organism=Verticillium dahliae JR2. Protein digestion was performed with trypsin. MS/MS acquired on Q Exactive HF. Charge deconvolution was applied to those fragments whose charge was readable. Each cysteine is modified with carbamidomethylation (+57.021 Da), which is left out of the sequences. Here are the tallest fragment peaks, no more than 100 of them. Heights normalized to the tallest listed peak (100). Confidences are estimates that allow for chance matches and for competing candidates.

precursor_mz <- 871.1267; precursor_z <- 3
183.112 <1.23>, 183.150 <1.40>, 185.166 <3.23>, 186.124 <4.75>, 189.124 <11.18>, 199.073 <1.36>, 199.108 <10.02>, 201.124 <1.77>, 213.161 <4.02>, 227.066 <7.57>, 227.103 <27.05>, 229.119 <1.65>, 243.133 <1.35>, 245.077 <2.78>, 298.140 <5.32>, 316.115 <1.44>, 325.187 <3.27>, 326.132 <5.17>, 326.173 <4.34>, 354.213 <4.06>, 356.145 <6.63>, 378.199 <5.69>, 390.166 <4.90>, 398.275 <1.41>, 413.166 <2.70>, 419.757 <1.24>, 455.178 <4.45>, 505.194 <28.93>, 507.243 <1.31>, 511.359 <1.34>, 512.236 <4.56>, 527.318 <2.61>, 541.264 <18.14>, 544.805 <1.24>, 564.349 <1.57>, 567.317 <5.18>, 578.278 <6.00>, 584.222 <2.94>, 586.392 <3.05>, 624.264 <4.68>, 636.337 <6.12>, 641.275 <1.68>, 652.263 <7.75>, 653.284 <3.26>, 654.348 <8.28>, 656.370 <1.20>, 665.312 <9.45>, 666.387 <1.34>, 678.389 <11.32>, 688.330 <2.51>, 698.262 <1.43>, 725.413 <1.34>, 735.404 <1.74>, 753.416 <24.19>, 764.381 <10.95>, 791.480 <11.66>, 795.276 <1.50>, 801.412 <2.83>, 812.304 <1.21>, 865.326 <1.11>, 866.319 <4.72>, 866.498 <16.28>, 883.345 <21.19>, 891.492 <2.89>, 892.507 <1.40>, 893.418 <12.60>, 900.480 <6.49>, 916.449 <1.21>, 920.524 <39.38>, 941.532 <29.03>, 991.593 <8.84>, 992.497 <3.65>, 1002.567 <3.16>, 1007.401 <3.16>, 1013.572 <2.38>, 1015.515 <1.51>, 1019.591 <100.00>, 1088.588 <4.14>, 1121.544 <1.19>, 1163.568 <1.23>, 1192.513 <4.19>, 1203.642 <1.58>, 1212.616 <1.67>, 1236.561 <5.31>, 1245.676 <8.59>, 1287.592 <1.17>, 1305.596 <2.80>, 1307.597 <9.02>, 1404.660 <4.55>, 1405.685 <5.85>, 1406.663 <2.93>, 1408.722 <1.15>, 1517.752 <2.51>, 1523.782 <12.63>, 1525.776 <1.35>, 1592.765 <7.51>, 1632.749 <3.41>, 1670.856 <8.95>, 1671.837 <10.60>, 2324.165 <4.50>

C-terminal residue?
Glycine, symbol G.

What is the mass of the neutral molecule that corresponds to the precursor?
2610.358 Da, from (m/z − 1.00728) × 3.

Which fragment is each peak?
186.124 b2+; 189.124 y2+; 316.115 int(EEG); 325.187 int(PLN); 326.173 int(EVP); 354.213 b4+; 356.145 int(PEE); 390.166 int(PEY); 398.275 int(GKLV); 413.166 int(PEEG); 505.194 int(PEYD); 541.264 int(PEEGK); 544.805 y10++; 564.349 b6+; 567.317 int(PLNLE); 586.392 y6+; 652.263 int(PEYDF); 654.348 int(PEEGKL); 666.387 int(PLNLEV); 678.389 b7+; 791.480 b8+; 920.524 b9+; 941.532 y9+; 991.593 a10+; 1002.567 b10-NH3+; 1015.515 y18-H2O++; 1019.591 b10+; 1088.588 y10+; 1203.642 y11+; 1245.676 b12+; 1408.722 b13+; 1523.782 b14+; 1592.765 y14+; 1670.856 b15+; 2324.165 b21+

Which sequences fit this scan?
KGPAPLNLEVPEYDFPEEGKLVIG 99%

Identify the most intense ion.
Peak at m/z 1019.591, assigned b10+: the first 10 residues (KGPAPLNLEV), charge 1+.

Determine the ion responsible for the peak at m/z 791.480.
You are looking at b8+ at m/z 791.480, which corresponds to the first 8 residues (KGPAPLNL), charge 1+.